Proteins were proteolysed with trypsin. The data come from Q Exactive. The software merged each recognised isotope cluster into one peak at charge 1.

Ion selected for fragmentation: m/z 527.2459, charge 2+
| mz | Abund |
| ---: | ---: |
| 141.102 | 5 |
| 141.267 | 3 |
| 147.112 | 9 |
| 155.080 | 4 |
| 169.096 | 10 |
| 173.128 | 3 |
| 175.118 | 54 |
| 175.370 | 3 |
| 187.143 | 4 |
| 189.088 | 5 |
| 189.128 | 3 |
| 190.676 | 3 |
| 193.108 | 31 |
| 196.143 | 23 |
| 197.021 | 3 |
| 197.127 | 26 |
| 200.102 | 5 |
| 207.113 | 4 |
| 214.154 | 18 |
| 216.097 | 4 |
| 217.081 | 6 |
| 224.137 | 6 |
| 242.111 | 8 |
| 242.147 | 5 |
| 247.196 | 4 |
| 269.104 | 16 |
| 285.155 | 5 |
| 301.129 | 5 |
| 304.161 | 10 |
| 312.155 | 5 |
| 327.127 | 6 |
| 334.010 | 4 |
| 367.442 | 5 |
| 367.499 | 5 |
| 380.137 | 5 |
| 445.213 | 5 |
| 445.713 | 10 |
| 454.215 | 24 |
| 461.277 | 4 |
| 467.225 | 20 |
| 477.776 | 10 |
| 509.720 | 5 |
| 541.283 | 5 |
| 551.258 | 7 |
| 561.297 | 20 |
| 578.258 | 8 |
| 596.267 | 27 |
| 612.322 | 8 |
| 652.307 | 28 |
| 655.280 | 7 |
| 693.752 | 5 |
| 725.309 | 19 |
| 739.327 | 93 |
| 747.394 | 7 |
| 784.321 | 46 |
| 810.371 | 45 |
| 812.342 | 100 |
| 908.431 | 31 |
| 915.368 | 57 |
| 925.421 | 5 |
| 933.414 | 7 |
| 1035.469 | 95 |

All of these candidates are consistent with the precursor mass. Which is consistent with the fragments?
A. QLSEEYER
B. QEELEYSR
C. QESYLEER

Chosen: A (QLSEEYER).

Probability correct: 99%
Assignments:
ion	m/z
y1	175.118
a2	214.154
b2-H2O	224.137
b2	242.147
y2	304.161
b3-NH3	312.155
y7-H2O++	454.215
y3	467.225
y4-H2O	578.258
y4	596.267
y5	725.309
y6	812.342
y7	925.421